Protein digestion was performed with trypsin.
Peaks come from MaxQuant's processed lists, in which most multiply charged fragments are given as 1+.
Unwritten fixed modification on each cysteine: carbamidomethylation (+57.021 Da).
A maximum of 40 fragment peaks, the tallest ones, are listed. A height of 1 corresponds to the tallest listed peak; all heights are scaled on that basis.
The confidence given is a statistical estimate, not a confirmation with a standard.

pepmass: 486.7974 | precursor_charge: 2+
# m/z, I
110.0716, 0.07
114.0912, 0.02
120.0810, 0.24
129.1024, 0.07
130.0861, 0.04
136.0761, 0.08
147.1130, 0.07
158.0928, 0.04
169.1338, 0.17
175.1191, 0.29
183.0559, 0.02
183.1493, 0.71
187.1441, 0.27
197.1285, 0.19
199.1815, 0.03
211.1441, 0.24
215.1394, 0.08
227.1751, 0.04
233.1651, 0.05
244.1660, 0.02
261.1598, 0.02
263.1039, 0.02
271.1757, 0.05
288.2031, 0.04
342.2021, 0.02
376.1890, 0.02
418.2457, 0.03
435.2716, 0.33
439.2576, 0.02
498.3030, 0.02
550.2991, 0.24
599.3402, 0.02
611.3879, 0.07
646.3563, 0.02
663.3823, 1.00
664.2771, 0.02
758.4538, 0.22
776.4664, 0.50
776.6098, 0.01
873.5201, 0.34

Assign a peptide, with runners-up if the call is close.
1. VPILDFLR: 99%

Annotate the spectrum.
- 120.08: imm. F
- 158.09: y1-NH3+
- 169.13: a2+
- 175.12: y1+
- 183.15: int(PI-CO)
- 197.13: b2+
- 199.18: int(IL-CO)
- 211.14: int(PI)
- 227.18: int(IL)
- 233.17: int(FL-CO)
- 261.16: int(FL)
- 263.10: int(DF)
- 271.18: y2-NH3+
- 288.20: y2+
- 342.20: int(ILD)
- 376.19: int(LDF)
- 418.25: y3-NH3+
- 435.27: y3+
- 439.26: int(PILD)
- 550.30: y4+
- 646.36: y5-NH3+
- 663.38: y5+
- 758.45: y6-H2O+
- 776.47: y6+
- 873.52: y7+

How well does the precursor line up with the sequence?
The m/z should be 486.7975 in theory, so the error is -0.2 ppm.

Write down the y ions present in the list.
y1, y2, y3, y4, y5, y6 and y7.

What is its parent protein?
Mitochondrial 2-oxodicarboxylate carrier (LOC118267763, A0A9R0D2E2, Spodoptera frugiperda), residues 208 to 215.

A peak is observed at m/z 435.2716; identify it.
m/z 435.2716 is assigned as y3+, that is, the last 3 residues (FLR), charge 1+.